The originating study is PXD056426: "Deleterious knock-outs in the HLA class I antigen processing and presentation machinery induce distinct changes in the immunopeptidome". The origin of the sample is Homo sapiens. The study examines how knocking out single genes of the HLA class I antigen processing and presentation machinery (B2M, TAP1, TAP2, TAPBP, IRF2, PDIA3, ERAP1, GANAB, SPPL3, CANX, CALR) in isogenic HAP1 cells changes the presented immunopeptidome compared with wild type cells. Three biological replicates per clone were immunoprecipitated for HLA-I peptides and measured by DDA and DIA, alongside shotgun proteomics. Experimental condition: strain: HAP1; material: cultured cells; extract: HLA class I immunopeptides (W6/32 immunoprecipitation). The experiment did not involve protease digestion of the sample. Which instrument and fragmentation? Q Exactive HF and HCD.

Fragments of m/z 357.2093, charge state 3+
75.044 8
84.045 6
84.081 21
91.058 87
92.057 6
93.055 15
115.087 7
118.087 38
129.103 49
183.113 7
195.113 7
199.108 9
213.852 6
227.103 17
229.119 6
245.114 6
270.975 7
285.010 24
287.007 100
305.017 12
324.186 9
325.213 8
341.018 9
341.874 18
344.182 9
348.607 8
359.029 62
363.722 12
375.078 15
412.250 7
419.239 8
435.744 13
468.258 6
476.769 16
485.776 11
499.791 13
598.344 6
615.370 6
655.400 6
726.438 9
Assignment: AKRNQKPEV
Posterior probability: 0.99
Mods: none; Molecular formula: C45H80N16O14; Calculated mass: 1068.6040 Da; Precursor error: +1.9 ppm; Matched intensity: 25%; Backbone bonds with an ion: 6 of 8; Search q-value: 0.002; Protein: Large ribosomal subunit protein eL24 (RPL24, P83731); Location: 92-100; Organism: Homo sapiens; Measured neutral mass: 1068.606 Da
Fragment assignments:
immonium E-H2O	84.045
immonium K-NH3	84.081
y1	118.087
b2-NH3	183.113
y2-H2O	229.119
y3	344.182
b6++	363.722
b7++	412.250
y7++	435.744
b8-NH3++	468.258
b8++	476.769
y8++	499.791
b5	598.344
b6	726.438